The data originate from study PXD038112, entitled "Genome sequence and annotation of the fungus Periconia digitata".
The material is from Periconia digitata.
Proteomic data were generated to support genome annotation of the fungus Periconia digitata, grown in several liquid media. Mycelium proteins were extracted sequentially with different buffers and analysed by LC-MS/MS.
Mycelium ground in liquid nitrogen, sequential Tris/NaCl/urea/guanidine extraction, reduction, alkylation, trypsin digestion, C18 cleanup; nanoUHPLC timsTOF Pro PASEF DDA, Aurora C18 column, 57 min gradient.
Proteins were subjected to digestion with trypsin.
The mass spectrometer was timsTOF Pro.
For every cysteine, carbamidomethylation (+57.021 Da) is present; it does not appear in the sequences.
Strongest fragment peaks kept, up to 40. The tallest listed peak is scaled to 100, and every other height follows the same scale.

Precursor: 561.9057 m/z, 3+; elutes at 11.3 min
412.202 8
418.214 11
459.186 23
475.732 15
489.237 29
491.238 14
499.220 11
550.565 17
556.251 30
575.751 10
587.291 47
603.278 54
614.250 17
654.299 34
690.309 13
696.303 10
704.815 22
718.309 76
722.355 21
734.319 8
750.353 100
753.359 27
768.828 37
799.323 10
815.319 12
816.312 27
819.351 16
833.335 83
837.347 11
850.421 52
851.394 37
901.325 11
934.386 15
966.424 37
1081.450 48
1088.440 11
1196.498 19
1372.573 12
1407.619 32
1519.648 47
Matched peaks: y(8)-17^2 (459.186); y(4) (489.237); b(5) (587.291); y(5) (603.278); y(6) (718.309); a(6) (722.355); b(6) (750.353); y(13)^2 (768.828); y(7)-18 (815.319); y(7)-17 (816.312); y(7) (833.335); b(7) (851.394); y(8) (934.386); b(8) (966.424); b(9) (1081.450); y(12) (1407.619); y(13)-17 (1519.648)
Interpretation: FERPGYTDDNAQDR 90%
Modified residues: none | Elemental formula: C70H102N22O27 | Calculated mass: 1682.7285 Da | Mass error: -19.7 ppm | Bond coverage: 8 of 13 | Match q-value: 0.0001 | Neutral mass: 1682.695 Da | Residues the ladder does not order: R3-G5, A11-R14